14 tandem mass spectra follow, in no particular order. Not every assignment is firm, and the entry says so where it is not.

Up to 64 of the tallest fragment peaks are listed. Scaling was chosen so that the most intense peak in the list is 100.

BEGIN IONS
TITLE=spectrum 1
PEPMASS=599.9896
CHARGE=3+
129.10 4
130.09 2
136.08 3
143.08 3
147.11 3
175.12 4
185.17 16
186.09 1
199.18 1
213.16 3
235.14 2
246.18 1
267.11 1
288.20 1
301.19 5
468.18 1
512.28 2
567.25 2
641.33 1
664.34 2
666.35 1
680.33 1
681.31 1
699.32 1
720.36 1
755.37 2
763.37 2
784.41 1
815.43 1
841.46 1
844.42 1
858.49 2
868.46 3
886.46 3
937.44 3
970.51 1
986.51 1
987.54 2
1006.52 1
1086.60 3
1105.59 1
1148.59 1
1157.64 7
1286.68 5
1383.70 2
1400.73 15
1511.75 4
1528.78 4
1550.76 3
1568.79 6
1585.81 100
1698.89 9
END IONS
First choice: unknown

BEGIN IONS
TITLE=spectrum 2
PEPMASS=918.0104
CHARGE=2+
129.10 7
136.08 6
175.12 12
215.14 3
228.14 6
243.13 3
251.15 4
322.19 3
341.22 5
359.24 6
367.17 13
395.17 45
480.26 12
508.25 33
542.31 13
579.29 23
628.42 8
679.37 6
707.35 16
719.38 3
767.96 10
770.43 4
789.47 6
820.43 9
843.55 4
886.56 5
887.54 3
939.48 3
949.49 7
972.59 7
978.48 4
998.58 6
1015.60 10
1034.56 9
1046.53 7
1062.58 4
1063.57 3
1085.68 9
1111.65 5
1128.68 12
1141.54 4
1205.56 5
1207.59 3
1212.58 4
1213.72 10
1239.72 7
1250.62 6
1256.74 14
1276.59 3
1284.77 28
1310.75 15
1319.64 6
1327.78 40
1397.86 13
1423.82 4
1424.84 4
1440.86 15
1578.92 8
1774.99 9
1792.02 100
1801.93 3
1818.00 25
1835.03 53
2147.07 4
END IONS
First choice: DAAHLAQLESK(carb)GLVALR - about even, 60%
Fragment ions: 175.12: y1 | 215.14: LE-CO internal | 243.13: LE internal | 251.15: HL internal | 322.19: AHL internal | 341.22: GLVA internal | 359.24: y3 | 367.17: a4 | 395.17: b4 | 480.26: a5 | 508.25: b5 | 579.29: b6 | 628.42: y6 | 679.37: a7 | 707.35: b7 | 789.47: y14 2+ | 820.43: b8 | 886.56: y8 | 949.49: b9 | 998.58: y9-NH3 | 1015.60: y9 | 1111.65: y10-NH3 | 1128.68: y10 | 1239.72: y11-NH3 | 1256.74: y11 | 1310.75: y12-NH3 | 1327.78: y12 | 1423.82: y13-NH3 | 1424.84: y13-NH3 iso1 | 1440.86: y13 | 1835.03: prec

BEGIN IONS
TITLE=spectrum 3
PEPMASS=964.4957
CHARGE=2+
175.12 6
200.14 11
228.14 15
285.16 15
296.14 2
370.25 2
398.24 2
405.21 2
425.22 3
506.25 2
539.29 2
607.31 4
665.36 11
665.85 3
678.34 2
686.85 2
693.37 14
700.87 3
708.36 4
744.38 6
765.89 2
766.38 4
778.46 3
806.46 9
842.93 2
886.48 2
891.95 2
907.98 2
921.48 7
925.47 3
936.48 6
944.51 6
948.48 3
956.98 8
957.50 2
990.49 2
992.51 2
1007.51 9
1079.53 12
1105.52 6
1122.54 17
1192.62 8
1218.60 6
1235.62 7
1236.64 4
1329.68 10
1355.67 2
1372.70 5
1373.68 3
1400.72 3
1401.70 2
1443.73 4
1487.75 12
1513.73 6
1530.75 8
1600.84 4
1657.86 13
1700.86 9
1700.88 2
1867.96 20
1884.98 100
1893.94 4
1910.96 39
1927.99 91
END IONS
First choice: NIGISAHIDAGK(carb)TTTTER - more likely than not, 80%
Fragment ions: 175.12: y1 | 200.14: a2 | 228.14: b2 | 285.16: b3 | 296.14: SAH internal | 370.25: a4 | 398.24: b4 | 405.21: y3 | 506.25: y4 | 539.29: b6-NH3 | 607.31: y5 | 678.34: y12-NH3 2+ | 686.85: y12 2+ | 693.37: b7 | 708.36: y6 | 765.89: y14 2+ | 766.38: y14 2+ iso1 | 778.46: a8 | 806.46: b8 | 921.48: b9 | 936.48: y8 | 990.49: y9-NH3 | 992.51: b10 | 1007.51: y9 | 1105.52: y10-NH3 | 1122.54: y10 | 1218.60: y11-NH3 | 1235.62: y11 | 1236.64: y11 iso1 | 1355.67: y12-NH3 | 1372.70: y12 | 1373.68: y12 iso1 | 1443.73: y13 | 1513.73: y14-NH3 | 1530.75: y14 | 1700.86: y16 | 1927.99: prec

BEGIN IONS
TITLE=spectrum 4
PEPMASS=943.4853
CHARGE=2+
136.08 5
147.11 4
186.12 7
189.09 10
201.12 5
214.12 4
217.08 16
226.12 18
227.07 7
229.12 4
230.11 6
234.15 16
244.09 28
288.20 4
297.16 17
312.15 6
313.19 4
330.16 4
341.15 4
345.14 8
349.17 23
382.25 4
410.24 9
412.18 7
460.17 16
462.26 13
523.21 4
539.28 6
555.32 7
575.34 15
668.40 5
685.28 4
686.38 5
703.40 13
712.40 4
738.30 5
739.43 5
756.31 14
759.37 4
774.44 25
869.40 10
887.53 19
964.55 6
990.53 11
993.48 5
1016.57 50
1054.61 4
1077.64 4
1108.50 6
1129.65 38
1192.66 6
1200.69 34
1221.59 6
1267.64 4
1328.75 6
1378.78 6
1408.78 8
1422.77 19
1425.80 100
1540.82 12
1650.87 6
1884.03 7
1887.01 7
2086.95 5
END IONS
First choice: SEQDPQAIELAQLIDSK via the M+1 peak - almost certain, 99%
Fragment ions: 147.11: y1 | 189.09: a2 | 201.12: ID-CO internal | 217.08: b2 | 226.12: PQ internal | 229.12: ID internal | 234.15: y2 | 244.09: QD internal | 297.16: PQA internal | 313.19: QAI internal | 341.15: QDP internal | 345.14: b3 | 349.17: y3 | 410.24: PQAI internal | 412.18: DPQA internal | 460.17: b4 | 462.26: y4 | 539.28: PQAIE internal | 575.34: y5 | 685.28: b6 | 686.38: y6-NH3 | 703.40: y6 | 738.30: b7-H2O | 756.31: b7 | 774.44: y7 | 869.40: b8 | 887.53: y8 | 1016.57: y9 | 1129.65: y10 | 1200.69: y11 | 1328.75: y12 | 1408.78: y13-NH3 | 1425.80: y13 | 1540.82: y14 | 1650.87: y15-H2O

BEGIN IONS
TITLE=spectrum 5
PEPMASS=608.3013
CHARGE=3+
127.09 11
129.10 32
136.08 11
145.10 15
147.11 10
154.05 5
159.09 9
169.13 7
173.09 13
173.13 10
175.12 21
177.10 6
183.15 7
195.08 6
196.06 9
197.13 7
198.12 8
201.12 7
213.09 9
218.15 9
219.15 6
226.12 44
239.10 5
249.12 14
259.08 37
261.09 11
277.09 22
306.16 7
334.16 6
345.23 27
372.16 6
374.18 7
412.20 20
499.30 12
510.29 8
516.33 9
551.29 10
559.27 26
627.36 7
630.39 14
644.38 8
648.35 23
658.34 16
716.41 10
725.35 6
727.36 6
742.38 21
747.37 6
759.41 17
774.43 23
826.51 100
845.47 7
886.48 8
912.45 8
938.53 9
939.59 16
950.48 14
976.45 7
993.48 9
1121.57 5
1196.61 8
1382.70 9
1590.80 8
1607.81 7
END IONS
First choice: ATPQWFVSM(ox)DQK(carb)GLR - highly likely, 90%
Fragment ions: 145.10: a2 | 159.09: immonium W | 173.09: b2 | 175.12: y1 | 345.23: y3 | 412.20: PQW internal | 499.30: y4-NH3 | 516.33: y4 | 559.27: PQWF internal | 627.36: y5-NH3 | 644.38: y5 | 658.34: PQWFV internal | 742.38: y6-NH3 | 759.41: y6 | 976.45: y8-NH3 | 993.48: y8

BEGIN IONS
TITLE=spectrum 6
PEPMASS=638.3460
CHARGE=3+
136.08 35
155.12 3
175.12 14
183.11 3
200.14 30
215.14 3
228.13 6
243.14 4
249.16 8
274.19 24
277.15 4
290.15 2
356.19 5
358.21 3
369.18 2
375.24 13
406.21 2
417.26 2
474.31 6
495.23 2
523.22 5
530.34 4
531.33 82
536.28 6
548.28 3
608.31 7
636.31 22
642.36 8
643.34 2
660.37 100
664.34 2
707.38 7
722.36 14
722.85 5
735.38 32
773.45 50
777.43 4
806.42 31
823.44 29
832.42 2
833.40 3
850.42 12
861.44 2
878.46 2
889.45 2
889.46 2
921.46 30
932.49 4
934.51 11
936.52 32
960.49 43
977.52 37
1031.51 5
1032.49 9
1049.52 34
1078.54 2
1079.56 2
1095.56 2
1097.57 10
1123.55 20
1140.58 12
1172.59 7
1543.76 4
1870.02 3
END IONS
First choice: unidentified

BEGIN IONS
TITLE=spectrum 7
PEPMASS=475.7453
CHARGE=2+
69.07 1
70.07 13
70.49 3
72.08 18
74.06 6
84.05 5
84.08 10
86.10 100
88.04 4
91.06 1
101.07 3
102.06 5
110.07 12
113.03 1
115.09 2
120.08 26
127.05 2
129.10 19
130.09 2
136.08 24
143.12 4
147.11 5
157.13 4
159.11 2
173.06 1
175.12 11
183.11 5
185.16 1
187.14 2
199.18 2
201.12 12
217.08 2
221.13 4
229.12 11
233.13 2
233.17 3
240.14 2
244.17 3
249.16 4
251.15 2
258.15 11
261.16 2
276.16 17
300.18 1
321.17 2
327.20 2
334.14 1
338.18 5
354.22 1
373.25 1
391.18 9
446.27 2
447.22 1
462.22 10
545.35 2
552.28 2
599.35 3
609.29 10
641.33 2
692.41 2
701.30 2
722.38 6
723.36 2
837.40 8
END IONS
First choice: LDLFAN(deam)EK - almost certain, 99%
Fragment ions: 84.05: immonium E-H2O | 84.08: immonium K-NH3 | 86.10: immonium L/I | 88.04: immonium D | 102.06: immonium E | 120.08: immonium F | 129.10: y1-H2O | 130.09: y1-NH3 | 147.11: y1 | 201.12: a2 | 229.12: b2 | 233.17: LF-CO internal | 258.15: y2-H2O | 261.16: LF internal | 276.16: y2 | 334.14: FAN(deam) internal | 391.18: y3 | 447.22: DLFA internal | 462.22: y4 | 609.29: y5 | 722.38: y6 | 837.40: y7

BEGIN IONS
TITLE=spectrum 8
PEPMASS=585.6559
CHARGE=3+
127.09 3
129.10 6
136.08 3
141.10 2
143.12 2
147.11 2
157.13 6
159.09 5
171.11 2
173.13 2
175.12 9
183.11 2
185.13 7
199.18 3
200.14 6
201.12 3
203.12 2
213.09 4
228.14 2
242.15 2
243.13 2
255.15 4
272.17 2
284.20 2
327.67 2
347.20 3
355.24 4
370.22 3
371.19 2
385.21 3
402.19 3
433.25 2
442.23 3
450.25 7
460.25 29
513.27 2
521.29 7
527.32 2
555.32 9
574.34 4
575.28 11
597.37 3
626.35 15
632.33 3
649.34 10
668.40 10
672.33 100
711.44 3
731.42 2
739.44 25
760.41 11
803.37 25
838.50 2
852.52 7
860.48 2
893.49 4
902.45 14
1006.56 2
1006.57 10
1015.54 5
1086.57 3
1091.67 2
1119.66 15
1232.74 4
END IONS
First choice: IAAELGIALVMPDTSPR via the M+1 peak - almost certain, 99%
Fragment ions: 143.12: LG-CO internal | 157.13: a2 | 171.11: LG internal | 175.12: y1 | 185.13: b2 | 213.09: PD internal | 242.15: GIA internal | 243.13: EL internal | 255.15: y2-NH3 | 272.17: y2 | 284.20: LGI internal | 327.67: y6-H2O 2+ | 355.24: LGIA internal | 371.19: AELG internal | 385.21: b4 | 402.19: y7 2+ | 460.25: y4 | 527.32: a6 | 555.32: b6 | 575.28: y5 | 668.40: b7 | 672.33: y6 | 711.44: a8 | 739.44: b8 | 803.37: y7 | 852.52: b9 | 902.45: y8 | 1015.54: y9 | 1086.57: y10

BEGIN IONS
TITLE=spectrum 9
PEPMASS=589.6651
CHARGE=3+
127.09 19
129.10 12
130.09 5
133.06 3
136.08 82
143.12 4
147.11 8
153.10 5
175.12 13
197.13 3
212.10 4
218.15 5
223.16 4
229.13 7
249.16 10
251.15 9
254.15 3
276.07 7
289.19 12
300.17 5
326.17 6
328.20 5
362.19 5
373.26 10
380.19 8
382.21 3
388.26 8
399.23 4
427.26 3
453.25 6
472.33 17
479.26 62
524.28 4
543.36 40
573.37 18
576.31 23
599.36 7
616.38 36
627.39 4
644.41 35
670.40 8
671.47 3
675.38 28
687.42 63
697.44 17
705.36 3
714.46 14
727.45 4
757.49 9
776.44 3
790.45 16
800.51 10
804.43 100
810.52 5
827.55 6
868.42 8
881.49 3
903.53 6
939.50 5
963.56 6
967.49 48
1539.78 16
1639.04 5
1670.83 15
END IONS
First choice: HIEVPVEYIAGK(carb)VAAK - highly likely, 90%
Fragment ions: 129.10: y1-H2O | 130.09: y1-NH3 | 136.08: immonium Y | 147.11: y1 | 197.13: VP internal | 218.15: y2 | 223.16: a2 | 229.13: GK(carb) internal | 251.15: b2 | 289.19: y3 | 300.17: AGK(carb) internal | 326.17: EVP internal | 328.20: GK(carb)V internal | 362.19: b3-H2O | 380.19: b3 | 388.26: y4 | 399.23: AGK(carb)V internal | 479.26: b4 | 576.31: b5 | 599.36: y6-NH3 | 616.38: y6 | 670.40: y7-NH3 | 675.38: b6 | 687.42: y7 | 776.44: a7 | 800.51: y8 | 804.43: b7 | 939.50: a8 | 963.56: y9 | 967.49: b8

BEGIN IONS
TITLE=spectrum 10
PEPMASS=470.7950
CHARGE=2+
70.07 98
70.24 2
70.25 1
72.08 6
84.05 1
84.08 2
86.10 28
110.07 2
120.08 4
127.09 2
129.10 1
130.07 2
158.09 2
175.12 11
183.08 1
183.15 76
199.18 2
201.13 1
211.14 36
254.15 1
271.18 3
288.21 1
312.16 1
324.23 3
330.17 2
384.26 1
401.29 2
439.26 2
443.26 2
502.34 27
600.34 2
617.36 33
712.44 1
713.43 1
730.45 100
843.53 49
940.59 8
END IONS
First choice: PLLDTLLR - almost certain, 99%
Fragment ions: 70.07: immonium P | 86.10: immonium L/I | 158.09: y1-NH3 | 175.12: y1 | 183.15: a2 | 211.14: b2 | 271.18: y2-NH3 | 288.21: y2 | 312.16: LDT-H2O internal | 324.23: b3 | 330.17: LDT internal | 384.26: y3-NH3 | 401.29: y3 | 439.26: b4 | 443.26: LLDT internal | 502.34: y4 | 617.36: y5 | 712.44: y6-H2O | 713.43: y6-NH3 | 730.45: y6 | 843.53: y7 | 940.59: prec

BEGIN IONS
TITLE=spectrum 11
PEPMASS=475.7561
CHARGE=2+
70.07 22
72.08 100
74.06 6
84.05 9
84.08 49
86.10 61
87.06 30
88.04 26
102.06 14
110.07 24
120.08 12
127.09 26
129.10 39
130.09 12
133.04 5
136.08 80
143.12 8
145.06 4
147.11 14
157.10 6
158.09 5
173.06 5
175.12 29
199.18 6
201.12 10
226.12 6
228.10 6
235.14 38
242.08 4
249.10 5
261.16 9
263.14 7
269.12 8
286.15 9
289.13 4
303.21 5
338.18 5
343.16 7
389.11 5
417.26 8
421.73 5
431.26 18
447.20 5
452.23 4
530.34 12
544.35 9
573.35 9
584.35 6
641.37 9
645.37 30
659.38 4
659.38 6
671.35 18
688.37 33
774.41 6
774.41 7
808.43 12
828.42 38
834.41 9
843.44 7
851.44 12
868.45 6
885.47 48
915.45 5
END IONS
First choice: VYDNLK(carb)R - more likely than not, 65%
Fragment ions: 72.08: immonium V | 86.10: immonium L/I | 87.06: immonium N | 88.04: immonium D | 136.08: immonium Y | 158.09: y1-NH3 | 175.12: y1 | 235.14: a2 | 263.14: b2 | 343.16: DNL internal | 573.35: y4 | 671.35: y5-NH3 | 688.37: y5 | 834.41: y6-NH3 | 851.44: y6

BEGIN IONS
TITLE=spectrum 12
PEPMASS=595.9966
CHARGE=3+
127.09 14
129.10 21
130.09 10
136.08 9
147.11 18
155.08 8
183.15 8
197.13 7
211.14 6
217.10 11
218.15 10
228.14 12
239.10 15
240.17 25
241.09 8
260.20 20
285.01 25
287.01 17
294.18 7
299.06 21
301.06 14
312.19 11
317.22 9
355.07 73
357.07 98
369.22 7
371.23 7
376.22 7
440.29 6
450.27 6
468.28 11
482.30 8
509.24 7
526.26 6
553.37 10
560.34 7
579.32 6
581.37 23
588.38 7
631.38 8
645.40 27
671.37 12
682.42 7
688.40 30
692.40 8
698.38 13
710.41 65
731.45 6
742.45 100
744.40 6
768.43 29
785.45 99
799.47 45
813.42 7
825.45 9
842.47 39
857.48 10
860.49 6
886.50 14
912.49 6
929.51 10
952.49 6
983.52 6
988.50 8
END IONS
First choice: LPTLGVEFSGPGAK(carb)ELK - highly likely, 90%
Fragment ions: 129.10: y1-H2O | 130.09: y1-NH3 | 147.11: y1 | 183.15: a2 | 211.14: b2 | 260.20: y2 | 294.18: b3-H2O | 312.19: b3 | 369.22: PTLG internal | 371.23: y3-H2O | 468.28: PTLGV internal | 482.30: b5 | 526.26: PGAK(carb)E internal | 553.37: a6 | 560.34: y4 | 581.37: b6 | 631.38: y5 | 671.37: y6-NH3 | 682.42: a7 | 688.40: y6 | 692.40: b7-H2O | 710.41: b7 | 768.43: y7-NH3 | 785.45: y7 | 825.45: y8-NH3 | 842.47: y8 | 857.48: b8 | 912.49: y9-NH3 | 929.51: y9 | 983.52: b10-H2O

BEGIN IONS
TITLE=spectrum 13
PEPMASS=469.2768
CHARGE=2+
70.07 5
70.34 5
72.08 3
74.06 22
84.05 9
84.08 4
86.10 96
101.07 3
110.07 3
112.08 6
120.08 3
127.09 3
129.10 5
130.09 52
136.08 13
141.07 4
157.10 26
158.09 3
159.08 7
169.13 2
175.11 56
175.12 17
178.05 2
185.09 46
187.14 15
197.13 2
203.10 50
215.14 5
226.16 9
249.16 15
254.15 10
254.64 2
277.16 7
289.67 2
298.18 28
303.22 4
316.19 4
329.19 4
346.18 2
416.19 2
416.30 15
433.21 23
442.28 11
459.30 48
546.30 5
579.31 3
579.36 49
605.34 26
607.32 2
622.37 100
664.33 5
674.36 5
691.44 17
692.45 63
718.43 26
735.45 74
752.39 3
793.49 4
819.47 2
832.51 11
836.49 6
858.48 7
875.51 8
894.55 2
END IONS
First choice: TTLYLK(carb)R - highly likely, 90%
Fragment ions: 74.06: a1 | 86.10: immonium L/I | 136.08: immonium Y | 158.09: y1-NH3 | 175.11: a2 | 175.12: y1 | 185.09: b2-H2O | 187.14: TL-CO internal | 197.13: TL-H2O internal | 203.10: b2 | 215.14: TL internal | 249.16: LY-CO internal | 277.16: LY internal | 298.18: b3-H2O | 316.19: b3 | 329.19: y2-NH3 | 442.28: y3-NH3 | 459.30: y3 | 605.34: y4-NH3 | 622.37: y4 | 718.43: y5-NH3 | 735.45: y5 | 819.47: y6-NH3 | 836.49: y6

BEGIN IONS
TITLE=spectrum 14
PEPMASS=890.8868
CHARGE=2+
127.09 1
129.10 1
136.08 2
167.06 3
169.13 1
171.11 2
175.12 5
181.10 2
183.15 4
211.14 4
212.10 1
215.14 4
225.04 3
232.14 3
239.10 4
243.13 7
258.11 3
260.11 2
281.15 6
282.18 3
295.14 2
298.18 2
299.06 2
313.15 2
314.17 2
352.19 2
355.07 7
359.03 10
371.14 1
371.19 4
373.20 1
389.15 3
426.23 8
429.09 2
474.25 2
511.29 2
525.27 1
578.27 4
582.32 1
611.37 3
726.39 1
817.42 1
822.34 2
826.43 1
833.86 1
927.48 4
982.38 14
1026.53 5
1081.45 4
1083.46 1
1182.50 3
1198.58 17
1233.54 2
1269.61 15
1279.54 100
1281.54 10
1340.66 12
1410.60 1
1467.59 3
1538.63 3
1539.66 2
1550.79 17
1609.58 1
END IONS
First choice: IEAGMPTVC(cam)S(fo)ESC(cam)VGR - more likely than not, 80% / IEAGMPTVC(cam)SES(fo)C(cam)VGR - less likely, 5%
Fragment ions for the leading candidate: 175.12: y1 | 215.14: a2 | 232.14: y2 | 243.13: b2 | 258.11: EAG internal | 260.11: VC(cam) internal | 298.18: PTV internal | 314.17: b3 | 371.19: b4 | 389.15: EAGM internal | 578.27: y5 | 822.34: y7 | 982.38: y8 | 1081.45: y9 | 1182.50: y10 | 1279.54: y11 | 1410.60: y12 | 1467.59: y13 | 1538.63: y14 | 1539.66: y14 iso1

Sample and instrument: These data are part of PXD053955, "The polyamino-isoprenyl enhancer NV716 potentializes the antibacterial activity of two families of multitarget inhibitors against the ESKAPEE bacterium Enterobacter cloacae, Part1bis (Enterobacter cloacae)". The sample was sourced from Enterobacter cloacae. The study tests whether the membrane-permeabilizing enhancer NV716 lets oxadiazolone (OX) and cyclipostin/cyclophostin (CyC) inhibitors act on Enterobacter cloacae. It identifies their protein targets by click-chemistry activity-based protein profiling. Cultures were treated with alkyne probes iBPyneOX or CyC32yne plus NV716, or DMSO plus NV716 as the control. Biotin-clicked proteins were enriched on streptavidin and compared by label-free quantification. Protein digestion was performed with trypsin. Data acquired on Q Exactive Plus. Processing: isotope clusters collapsed and converted to charge 1; other peaks left as measured.